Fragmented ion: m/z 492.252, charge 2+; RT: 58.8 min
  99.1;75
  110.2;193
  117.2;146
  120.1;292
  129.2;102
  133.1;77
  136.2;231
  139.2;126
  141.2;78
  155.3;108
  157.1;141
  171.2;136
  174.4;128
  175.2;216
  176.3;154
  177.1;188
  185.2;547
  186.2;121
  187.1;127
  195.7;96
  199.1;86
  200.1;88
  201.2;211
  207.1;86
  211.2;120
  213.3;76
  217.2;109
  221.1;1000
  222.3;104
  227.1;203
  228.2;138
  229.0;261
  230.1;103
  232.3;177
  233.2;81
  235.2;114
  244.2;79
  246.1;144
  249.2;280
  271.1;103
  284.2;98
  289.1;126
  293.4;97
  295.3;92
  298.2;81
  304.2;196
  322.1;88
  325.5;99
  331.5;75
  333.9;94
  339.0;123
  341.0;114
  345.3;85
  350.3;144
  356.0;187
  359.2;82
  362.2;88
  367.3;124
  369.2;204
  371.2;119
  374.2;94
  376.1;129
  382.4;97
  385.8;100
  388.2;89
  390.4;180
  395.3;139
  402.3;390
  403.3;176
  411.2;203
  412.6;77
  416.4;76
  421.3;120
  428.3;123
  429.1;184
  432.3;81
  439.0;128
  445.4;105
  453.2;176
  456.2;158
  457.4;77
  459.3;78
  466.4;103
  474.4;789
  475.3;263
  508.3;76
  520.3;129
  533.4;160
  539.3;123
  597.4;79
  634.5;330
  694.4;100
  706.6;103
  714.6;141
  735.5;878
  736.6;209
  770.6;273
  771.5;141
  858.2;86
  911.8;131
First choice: TFTTMLGGR (99%)
PTMs: none
Molecular formula: C42H70N12O13S
Matched intensity: 25%
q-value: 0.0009
From protein: Polyribonucleotide nucleotidyltransferase (pnp, Q9RSR1)
Measured neutral mass: 982.489 Da
Order not shown by the fragments: T1-F2, L6-G7
Annotation:
a2: 221.1
y7: 735.5
y4: 402.3
y6: 634.5
immonium F: 120.1
b2: 249.2
y1: 175.2
y7 M+1: 736.6
y2: 232.3
y5: 533.4
b3: 350.3

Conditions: Proteins were cut into peptides with trypsin. MS2 fragmentation method: HCD. The fragment scans are low resolution (about ±0.5 m/z).